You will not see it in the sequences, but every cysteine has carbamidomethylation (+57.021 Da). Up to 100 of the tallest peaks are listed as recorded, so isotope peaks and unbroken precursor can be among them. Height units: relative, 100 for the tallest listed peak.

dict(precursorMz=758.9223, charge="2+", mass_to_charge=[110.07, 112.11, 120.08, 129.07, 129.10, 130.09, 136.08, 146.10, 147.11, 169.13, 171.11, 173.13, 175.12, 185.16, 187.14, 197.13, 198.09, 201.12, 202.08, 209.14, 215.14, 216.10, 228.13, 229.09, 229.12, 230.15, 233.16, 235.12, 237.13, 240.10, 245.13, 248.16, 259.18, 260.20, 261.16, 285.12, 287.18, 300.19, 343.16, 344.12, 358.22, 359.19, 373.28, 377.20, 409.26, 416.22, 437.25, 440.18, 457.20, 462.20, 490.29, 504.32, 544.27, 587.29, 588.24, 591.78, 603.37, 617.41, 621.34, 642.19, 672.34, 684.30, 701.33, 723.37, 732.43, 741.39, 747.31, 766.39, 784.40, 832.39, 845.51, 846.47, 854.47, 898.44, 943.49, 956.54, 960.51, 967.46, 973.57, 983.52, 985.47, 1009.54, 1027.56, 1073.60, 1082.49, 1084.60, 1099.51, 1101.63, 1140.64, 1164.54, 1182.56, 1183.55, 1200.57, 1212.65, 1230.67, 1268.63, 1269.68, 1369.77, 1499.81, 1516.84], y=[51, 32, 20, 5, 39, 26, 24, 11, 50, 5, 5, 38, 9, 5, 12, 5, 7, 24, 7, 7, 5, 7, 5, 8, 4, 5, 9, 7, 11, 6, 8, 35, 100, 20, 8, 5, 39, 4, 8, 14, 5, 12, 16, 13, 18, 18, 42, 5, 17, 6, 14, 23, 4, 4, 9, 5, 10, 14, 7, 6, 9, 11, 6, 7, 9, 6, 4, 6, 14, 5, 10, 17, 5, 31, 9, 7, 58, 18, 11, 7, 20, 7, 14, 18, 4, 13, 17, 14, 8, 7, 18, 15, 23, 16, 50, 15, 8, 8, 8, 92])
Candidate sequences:
1. [Delta:H(2)C(2)]-FLEQQNKLLETK | 55%
Neutral mass: 1515.830 Da
Peak identities: 120.08 Imm-F, 129.10 y1-18, 130.09 y1-17, 146.10 a1, 147.11 y1, 230.15 y2-18, 248.16 y2, 259.18 a2, 287.18 b2, 359.19 y3-18, 377.20 y3, 416.22 b3, 490.29 y4, 544.27 b4, 603.37 y5, 672.34 b5, 845.51 y7, 956.54 y8-17, 973.57 y8, 1009.54 b8-18, 1027.56 b8, 1084.60 y9-17, 1101.63 y9, 1140.64 b9, 1230.67 y10, 1269.68 b10, 1516.84 precursor

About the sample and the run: The analysed material came from Homo sapiens. Sample details: strain: HEK293T; material: cell lysate pulldown; extract: neutravidin affinity pulldown. Digestion: trypsin. Spectrometer: Orbitrap Exploris 480. The software merged each recognised isotope cluster into one peak at charge 1.